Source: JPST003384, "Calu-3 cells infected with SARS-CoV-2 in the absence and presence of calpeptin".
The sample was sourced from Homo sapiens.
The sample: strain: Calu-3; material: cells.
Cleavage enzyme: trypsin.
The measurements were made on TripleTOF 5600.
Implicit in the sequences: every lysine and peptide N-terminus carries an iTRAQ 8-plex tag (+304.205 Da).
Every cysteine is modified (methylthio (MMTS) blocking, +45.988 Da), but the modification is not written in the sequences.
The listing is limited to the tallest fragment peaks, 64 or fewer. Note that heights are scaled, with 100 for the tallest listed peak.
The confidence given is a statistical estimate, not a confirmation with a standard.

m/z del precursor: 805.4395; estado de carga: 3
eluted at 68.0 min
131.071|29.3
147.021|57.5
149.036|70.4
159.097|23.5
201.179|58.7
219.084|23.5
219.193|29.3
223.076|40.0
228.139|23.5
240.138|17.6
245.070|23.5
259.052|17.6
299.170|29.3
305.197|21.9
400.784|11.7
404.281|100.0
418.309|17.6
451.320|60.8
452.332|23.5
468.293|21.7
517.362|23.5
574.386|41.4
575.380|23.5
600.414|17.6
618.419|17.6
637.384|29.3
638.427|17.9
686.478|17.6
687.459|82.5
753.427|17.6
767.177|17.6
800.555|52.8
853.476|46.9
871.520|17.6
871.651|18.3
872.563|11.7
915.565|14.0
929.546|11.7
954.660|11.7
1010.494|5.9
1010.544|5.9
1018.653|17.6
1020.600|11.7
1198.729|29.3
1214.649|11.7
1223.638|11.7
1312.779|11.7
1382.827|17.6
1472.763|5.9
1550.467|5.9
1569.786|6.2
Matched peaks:
| m/z | ion |
|---|---|
| 404.281 | b1 |
| 451.320 | y1 |
| 517.362 | b2 |
| 574.386 | b3 |
| 687.459 | b4 |
| 800.555 | b5 |
| 853.476 | y4 |
First choice: VLGILAM(ox)IDEGETDWK
Match confidence: probable
Formula: C94[13C]14H176N24[15N]2O33S
Precursor error: -2.4 ppm
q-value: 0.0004
Source protein: Inorganic pyrophosphatase (PPA1, Q15181)
Location: 140-155
Measured neutral mass: 2413.297 Da
Stretches of unproven order: A6-E12, T13-W15